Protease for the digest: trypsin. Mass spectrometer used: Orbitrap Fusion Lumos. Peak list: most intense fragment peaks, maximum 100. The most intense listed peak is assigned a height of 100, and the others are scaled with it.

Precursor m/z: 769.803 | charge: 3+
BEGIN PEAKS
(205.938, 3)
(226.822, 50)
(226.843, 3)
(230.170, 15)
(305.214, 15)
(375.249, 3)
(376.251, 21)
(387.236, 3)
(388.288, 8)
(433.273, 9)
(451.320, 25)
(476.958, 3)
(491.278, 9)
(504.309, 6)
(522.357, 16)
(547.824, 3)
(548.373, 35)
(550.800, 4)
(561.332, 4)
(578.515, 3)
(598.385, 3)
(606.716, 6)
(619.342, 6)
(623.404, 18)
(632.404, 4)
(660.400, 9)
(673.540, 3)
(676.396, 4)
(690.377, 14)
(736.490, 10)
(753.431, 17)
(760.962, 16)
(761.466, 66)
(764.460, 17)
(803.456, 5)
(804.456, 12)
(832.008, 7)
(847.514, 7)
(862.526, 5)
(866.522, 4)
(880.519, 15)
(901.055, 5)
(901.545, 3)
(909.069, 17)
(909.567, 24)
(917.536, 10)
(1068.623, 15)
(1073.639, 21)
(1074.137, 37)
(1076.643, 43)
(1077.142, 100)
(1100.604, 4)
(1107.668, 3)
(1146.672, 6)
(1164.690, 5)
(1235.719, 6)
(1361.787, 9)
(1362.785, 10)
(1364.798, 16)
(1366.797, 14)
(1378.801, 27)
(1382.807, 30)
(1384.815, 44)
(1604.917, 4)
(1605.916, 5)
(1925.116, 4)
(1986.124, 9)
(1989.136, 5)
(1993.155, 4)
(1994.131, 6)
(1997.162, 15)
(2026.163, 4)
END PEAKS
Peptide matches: {"[TMTpro]-ADNRLPENLK[TMTpro]PK[TMTpro]": "90%"}
Formula: C84[13C]21H178N22[15N]6O28 | Monoisotopic mass: 2306.3892 Da | Explained intensity: 17% | Bonds covered: 5 of 11 | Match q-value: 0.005 | Observed mass: 2306.387 Da
Fragment ions: cleaved tag at 305.214; b1 at 376.251; y1 at 451.320; b2 at 491.278; y2 at 548.373; b7(2+) at 550.800; b10(2+) at 880.519; y10(2+) at 909.069; y10(2+) iso1 at 909.567; b7 at 1100.604